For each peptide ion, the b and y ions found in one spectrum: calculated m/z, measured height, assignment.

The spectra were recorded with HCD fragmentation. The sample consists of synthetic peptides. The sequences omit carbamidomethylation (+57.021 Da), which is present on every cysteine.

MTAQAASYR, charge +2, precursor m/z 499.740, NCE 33
175.1190 28 y1+
233.0954 25 b2+
338.1823 3 y2+
425.2143 22 y3+
432.1911 3 b4+
496.2514 41 y4+
567.2885 91 y5+
695.3471 49 y6+
766.3842 100 y7+
867.4319 40 y8+

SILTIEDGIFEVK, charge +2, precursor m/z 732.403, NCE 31
147.1128 44 y1+
201.1234 87 b2+
246.1812 15 y2+
314.2074 22 b3+
375.2238 10 y3+
415.2551 30 b4+
522.2922 17 y4+
528.3392 10 b5+
632.3452 6 y11++
692.3978 27 y6+
807.4247 66 y7+
936.4673 100 y8+
1049.5514 49 y9+
1150.5990 65 y10+
1263.6831 29 y11+

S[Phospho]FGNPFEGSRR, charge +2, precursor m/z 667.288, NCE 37
175.1190 80 y1+
424.7223 100 y7++
475.2736 33 y4+
481.7438 26 y8++
510.2545 33 y9++
583.7887 88 y10++
604.3162 22 y5+
751.3846 13 y6+
848.4373 33 y7+
962.4802 7 y8+
1019.5017 9 y9+